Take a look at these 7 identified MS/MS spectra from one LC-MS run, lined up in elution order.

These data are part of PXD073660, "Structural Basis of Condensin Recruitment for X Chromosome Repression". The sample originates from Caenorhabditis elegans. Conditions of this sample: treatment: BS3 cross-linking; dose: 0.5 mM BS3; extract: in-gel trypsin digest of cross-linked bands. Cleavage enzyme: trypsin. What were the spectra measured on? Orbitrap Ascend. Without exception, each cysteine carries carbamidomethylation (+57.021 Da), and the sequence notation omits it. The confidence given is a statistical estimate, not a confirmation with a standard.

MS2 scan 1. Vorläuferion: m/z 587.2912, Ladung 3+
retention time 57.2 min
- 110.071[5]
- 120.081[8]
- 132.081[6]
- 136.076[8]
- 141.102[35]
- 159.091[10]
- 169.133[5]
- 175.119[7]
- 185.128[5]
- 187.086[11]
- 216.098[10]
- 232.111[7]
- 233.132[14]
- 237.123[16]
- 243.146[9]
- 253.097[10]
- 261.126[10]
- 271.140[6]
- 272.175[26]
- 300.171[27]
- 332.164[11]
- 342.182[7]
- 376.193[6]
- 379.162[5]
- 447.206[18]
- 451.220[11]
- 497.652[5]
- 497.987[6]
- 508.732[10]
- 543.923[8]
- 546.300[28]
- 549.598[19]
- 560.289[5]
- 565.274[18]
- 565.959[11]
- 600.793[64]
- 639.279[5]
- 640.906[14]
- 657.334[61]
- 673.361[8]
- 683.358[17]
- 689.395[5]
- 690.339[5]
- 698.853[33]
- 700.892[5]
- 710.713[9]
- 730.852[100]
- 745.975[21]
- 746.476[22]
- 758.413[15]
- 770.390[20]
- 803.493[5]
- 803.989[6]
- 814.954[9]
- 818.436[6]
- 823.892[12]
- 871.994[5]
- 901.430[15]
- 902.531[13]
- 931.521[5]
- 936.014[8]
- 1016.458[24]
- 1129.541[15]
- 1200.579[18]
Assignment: LWM(ox)IALDMSHGINSR
Confidence: 99%
Monoisotopic mass: 1758.8545 Da
Peak identities:
- y1+, 175.119
- y3+, 376.193
- y5+, 546.300
- y6+, 683.358
- y6++, 342.182
- y7+, 770.390
- y8+, 901.430
- y8++, 451.220
- y9+, 1016.458
- y9++, 508.732
- y10+, 1129.541
- y10++, 565.274
- y11+, 1200.579
- y11++, 600.793
- y12++, 657.334
- y13++, 730.852
- y14++, 823.892
- y14+++, 549.598
- b2+, 300.171
- b3+, 447.206
- b4+, 560.289
- y13-CH4SO++, 698.853
- a2+, 272.175
- prec-CH4SO+++, 565.959
- internal IA, 185.128
- internal M(ox)I-CO, 233.132
- internal M(ox)I, 261.126
- internal M(ox)IA, 332.164
- imm H, 110.071
- imm W, 159.091

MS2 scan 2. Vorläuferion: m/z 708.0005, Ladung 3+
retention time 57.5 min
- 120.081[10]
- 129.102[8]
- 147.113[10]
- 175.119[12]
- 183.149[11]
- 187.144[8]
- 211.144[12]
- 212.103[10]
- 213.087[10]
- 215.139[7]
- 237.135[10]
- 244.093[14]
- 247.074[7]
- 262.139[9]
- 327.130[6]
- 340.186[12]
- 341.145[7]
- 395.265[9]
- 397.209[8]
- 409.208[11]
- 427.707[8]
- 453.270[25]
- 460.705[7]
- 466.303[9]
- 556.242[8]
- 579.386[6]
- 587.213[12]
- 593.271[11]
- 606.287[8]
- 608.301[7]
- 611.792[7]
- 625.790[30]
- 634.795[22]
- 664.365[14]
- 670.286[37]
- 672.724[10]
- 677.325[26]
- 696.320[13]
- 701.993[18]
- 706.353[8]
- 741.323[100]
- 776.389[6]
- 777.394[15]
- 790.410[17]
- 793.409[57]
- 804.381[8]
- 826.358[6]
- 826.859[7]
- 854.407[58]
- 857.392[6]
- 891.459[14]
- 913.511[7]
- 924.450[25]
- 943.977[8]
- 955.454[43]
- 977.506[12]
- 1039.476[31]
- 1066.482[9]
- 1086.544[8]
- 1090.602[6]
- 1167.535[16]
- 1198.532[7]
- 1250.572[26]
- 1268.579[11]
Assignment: LPIEPNEMDQTLANM(ox)FDK
Confidence: 95%
Monoisotopic mass: 2120.9758 Da
Peak identities:
- y1+, 147.113
- y2+, 262.139
- y3+, 409.208
- y4+, 556.242
- y5+, 670.286
- y6+, 741.323
- y7+, 854.407
- y7++, 427.707
- y8+, 955.454
- y10+, 1198.532
- b2+, 211.144
- b4+, 453.270
- b6+, 664.365
- b7+, 793.409
- b8+, 924.450
- b9+, 1039.476
- b10+, 1167.535
- b11+, 1268.579
- y1-H2O+, 129.102
- y5-CH4SO+, 606.287
- y5-NH3++, 327.130
- y6-CH4SO+, 677.325
- y7-CH4SO+, 790.410
- y8-CH4SO+, 891.459
- y9-NH3+, 1066.482
- y14-H2O++, 826.358
- b7-NH3+, 776.389
- b11-H2O+, 1250.572
- a2+, 183.149
- prec-H2O+++, 701.993
- internal TL-CO, 187.144
- internal PN, 212.103
- internal TL, 215.139
- internal NE, 244.093
- internal MD, 247.074
- internal PIE, 340.186
- internal EPN, 341.145
- internal PNEMD, 587.213
- imm F, 120.081
- y14-H2O++ iso1, 826.859

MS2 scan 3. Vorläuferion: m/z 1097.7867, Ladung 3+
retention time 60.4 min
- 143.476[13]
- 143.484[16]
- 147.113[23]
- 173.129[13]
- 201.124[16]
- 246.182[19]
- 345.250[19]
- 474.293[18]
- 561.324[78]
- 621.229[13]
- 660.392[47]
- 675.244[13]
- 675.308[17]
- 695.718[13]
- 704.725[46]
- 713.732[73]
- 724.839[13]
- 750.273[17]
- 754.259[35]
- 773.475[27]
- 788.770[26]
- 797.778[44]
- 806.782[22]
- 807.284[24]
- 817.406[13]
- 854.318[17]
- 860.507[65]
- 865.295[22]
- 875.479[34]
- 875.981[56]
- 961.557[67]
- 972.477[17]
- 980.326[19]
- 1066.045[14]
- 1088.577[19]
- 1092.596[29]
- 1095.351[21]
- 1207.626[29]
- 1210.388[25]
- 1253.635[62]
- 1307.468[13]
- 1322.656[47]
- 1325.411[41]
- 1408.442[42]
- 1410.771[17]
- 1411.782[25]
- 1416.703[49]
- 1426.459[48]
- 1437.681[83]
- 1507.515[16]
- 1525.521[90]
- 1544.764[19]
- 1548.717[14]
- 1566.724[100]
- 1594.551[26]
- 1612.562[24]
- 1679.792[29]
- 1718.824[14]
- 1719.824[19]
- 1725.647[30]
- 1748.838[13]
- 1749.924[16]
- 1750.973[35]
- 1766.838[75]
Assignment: RSDDM(ox)EDDDDDTVSLEDDDMTSLVSEVVK
Confidence: 99%
Monoisotopic mass: 3290.3450 Da
Peak identities:
- y1+, 147.113
- y2+, 246.182
- y3+, 345.250
- y3++, 173.129
- y4+, 474.293
- y5+, 561.324
- y6+, 660.392
- y7+, 773.475
- y8+, 860.507
- y9+, 961.557
- y10+, 1092.596
- y11+, 1207.626
- y12+, 1322.656
- y13+, 1437.681
- y14+, 1566.724
- y15+, 1679.792
- y16+, 1766.838
- b5+, 621.229
- b6+, 750.273
- b7+, 865.295
- b8+, 980.326
- b9+, 1095.351
- b10+, 1210.388
- b11+, 1325.411
- b12+, 1426.459
- b12++, 713.732
- b13+, 1525.521
- b14+, 1612.562
- b14++, 806.782
- b15+, 1725.647
- y14-H2O+, 1548.717
- y16-H2O+, 1748.838
- b12-H2O+, 1408.442
- b12-H2O++, 704.725
- b13-H2O+, 1507.515
- b13-H2O++, 754.259
- b14-H2O+, 1594.551
- b14-H2O++, 797.778
- b15-H2O++, 854.318
- internal TV, 201.124
- b14++ iso1, 807.284

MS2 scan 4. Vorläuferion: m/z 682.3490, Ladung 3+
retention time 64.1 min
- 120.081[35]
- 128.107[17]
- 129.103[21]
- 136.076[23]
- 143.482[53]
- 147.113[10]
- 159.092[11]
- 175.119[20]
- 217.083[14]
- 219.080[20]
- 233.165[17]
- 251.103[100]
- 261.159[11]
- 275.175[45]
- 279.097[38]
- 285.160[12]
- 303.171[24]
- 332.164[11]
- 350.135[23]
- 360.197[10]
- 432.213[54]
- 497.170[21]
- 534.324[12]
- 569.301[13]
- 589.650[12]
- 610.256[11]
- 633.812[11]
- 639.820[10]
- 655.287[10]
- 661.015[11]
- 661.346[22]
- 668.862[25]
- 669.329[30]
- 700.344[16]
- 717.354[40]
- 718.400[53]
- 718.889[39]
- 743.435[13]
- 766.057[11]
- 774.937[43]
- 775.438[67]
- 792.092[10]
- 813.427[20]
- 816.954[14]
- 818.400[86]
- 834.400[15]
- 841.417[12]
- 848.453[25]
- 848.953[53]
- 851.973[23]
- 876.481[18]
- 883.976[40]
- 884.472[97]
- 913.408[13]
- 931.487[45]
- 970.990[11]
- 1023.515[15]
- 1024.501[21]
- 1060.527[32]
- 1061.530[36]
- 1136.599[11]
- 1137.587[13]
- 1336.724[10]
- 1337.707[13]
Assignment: DYAM(ox)IVSLLM(ox)NEVTSAKK
Confidence: 99%
Monoisotopic mass: 2044.0221 Da
Peak identities:
- y1+, 147.113
- y5+, 534.324
- y8+, 876.481
- y9+, 1023.515
- y10+, 1136.599
- y12+, 1336.724
- y12++, 668.862
- y13++, 718.400
- y14++, 774.937
- y15++, 848.453
- y16++, 883.976
- y16+++, 589.650
- b2+, 279.097
- b3+, 350.135
- b4+, 497.170
- b5+, 610.256
- y1-H2O+, 129.103
- y16-CH4SO++, 851.973
- a2+, 251.103
- prec-CH4SO+++, 661.015
- internal AM(ox)I, 332.164
- internal M(ox)IV, 360.197
- imm Y, 136.076
- prec-CH4SO+++ iso1, 661.346
- y14++ iso1, 775.438

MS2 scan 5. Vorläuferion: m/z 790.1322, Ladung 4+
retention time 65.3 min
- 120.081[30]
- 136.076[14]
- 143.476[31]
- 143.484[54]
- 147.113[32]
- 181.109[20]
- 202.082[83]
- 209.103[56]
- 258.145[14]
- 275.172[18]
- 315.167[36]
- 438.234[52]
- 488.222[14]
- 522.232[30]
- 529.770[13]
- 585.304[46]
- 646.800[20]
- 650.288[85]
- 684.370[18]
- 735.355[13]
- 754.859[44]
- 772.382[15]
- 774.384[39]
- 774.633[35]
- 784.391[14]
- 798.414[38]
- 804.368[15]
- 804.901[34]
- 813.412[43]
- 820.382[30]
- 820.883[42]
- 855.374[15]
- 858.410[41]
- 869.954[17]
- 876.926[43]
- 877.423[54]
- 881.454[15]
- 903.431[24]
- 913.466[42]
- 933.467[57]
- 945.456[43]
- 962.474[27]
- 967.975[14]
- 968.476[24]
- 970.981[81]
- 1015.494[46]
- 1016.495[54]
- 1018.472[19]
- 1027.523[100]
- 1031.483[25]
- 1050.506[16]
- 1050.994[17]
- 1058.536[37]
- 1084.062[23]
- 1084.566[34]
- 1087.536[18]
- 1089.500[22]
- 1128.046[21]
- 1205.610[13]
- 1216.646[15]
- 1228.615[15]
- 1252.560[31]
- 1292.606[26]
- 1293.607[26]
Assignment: HAPTDQPGVDAYKQMLISM(ox)LM(ox)NVFYQK
Confidence: 99%
Monoisotopic mass: 3156.5082 Da
Peak identities:
- y1+, 147.113
- y2+, 275.172
- y3+, 438.234
- y4+, 585.304
- y5+, 684.370
- y6+, 798.414
- y7+, 945.456
- y8+, 1058.536
- y8++, 529.770
- y10+, 1292.606
- y10++, 646.800
- y18++, 1128.046
- b2+, 209.103
- b5+, 522.232
- b6+, 650.288
- b8+, 804.368
- b9+, 903.431
- b10+, 1018.472
- b11+, 1089.500
- b12+, 1252.560
- b14++, 754.859
- b15++, 820.382
- b16++, 876.926
- b17++, 933.467
- b19++, 1050.506
- b23+++, 858.410
- y2-NH3+, 258.145
- y7-CH4SO+, 881.454
- b18-H2O++, 967.975
- b18-NH3++, 968.476
- a2+, 181.109
- imm F, 120.081
- imm Y, 136.076
- b15++ iso1, 820.883
- b16++ iso1, 877.423
- y10+ iso1, 1293.607

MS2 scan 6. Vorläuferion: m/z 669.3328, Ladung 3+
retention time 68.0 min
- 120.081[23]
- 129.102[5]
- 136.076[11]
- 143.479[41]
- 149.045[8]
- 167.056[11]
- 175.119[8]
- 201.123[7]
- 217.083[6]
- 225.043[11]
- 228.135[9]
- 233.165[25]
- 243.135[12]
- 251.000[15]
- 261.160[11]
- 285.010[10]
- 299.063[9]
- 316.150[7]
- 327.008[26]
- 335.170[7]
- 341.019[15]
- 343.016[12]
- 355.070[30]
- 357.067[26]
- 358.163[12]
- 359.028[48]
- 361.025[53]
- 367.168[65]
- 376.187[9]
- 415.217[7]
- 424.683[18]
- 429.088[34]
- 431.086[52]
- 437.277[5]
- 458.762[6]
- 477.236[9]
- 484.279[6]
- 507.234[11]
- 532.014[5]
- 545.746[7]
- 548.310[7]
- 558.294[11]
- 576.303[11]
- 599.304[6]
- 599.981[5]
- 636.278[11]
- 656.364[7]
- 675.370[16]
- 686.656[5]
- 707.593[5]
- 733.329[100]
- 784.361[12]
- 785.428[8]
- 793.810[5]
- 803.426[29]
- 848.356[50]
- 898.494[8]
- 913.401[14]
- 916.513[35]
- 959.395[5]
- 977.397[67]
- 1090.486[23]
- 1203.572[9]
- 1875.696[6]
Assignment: FLDTVVQLLEDPENM(ox)AR
Confidence: 99%
Monoisotopic mass: 2004.9826 Da
Peak identities:
- y1+, 175.119
- y4+, 507.234
- y5+, 636.278
- y6+, 733.329
- y6++, 367.168
- y7+, 848.356
- y7++, 424.683
- y8+, 977.397
- y9+, 1090.486
- y9++, 545.746
- y10+, 1203.572
- b2+, 261.160
- b3+, 376.187
- b4+, 477.236
- b5+, 576.303
- b6+, 675.370
- b7+, 803.426
- b8+, 916.513
- y6-CH4SO++, 335.170
- y6-H2O++, 358.163
- y7-CH4SO+, 784.361
- y8-CH4SO+, 913.401
- y8-H2O+, 959.395
- b5-H2O+, 558.294
- b7-H2O+, 785.428
- b8-H2O+, 898.494
- a2+, 233.165
- a5+, 548.310
- internal TV, 201.123
- internal DT, 217.083
- internal VQ, 228.135
- internal LE, 243.135
- internal DTV, 316.150
- internal DTVV, 415.217
- internal QLLE, 484.279
- imm F, 120.081

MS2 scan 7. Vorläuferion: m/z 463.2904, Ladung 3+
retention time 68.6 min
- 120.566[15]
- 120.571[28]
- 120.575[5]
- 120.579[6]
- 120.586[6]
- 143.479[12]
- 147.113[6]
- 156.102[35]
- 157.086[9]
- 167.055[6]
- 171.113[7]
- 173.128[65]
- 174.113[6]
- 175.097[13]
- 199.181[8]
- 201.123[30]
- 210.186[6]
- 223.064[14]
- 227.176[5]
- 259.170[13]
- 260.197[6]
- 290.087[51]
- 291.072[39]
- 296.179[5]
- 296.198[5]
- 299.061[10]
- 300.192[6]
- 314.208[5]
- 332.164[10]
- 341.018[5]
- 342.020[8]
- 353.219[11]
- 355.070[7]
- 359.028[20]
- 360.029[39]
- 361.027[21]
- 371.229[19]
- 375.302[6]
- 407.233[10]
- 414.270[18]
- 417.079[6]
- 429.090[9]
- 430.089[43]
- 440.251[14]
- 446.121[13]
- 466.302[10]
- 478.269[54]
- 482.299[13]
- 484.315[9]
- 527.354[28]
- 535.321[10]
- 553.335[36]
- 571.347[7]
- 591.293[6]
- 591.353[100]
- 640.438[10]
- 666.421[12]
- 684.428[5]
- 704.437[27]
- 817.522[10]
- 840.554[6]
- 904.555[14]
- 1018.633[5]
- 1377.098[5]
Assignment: SLVALSLILAM(ox)LK
Confidence: 99%
Monoisotopic mass: 1386.8520 Da
Peak identities:
- y1+, 147.113
- y2+, 260.197
- y3+, 407.233
- y4+, 478.269
- y5+, 591.353
- y5++, 296.179
- y6+, 704.437
- y7+, 817.522
- y8+, 904.555
- b2+, 201.123
- b3+, 300.192
- b4+, 371.229
- b5+, 484.315
- b6+, 571.347
- b7+, 684.428
- y4-CH4SO+, 414.270
- y5-CH4SO+, 527.354
- y6-CH4SO+, 640.438
- y8-CH4SO+, 840.554
- b4-H2O+, 353.219
- b5-H2O+, 466.302
- b6-H2O+, 553.335
- b7-H2O+, 666.421
- a2+, 173.128
- internal VA, 171.113
- internal LI-CO, 199.181
- internal LI, 227.176
- internal LSL-H2O, 296.198
- internal LSL, 314.208
- internal LAM(ox), 332.164